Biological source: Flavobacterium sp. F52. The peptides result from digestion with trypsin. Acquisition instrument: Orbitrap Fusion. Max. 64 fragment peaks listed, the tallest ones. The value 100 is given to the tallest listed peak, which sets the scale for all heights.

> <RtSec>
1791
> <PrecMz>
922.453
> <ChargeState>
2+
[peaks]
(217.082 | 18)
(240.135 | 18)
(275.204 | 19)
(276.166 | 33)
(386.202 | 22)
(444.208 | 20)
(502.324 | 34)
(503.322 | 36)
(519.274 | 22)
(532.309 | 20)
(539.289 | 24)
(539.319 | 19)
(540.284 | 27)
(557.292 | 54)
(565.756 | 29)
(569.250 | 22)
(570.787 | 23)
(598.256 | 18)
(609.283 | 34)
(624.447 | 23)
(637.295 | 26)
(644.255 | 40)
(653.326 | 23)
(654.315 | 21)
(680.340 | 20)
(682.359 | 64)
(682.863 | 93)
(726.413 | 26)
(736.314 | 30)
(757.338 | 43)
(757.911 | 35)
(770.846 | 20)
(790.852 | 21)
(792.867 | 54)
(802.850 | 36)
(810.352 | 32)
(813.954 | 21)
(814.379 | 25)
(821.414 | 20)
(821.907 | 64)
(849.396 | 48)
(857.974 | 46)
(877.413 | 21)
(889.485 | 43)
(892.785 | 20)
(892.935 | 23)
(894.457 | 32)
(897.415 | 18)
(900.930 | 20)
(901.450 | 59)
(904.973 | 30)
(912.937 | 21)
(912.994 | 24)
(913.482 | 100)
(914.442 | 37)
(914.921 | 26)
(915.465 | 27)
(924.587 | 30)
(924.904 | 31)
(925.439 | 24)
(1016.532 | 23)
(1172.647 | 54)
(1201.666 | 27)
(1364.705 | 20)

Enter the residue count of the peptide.
15 residues in total.

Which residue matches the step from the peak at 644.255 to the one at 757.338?
Measured gap 113.083 versus residue mass 113.084: a match to leucine or isoleucine (L/I).

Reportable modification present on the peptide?
No reportable modification.

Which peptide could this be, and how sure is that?
TTYDYLAENRDELIK (prob. 98%)

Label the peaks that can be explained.
y4 502.324
b5 644.255
y11^2 682.359
y11^2+i 682.863
b12^2 736.314
b6 757.338
b13^2 792.867
b7-H2O 810.352
y13^2 821.414
b14^2 849.396
y8 1016.532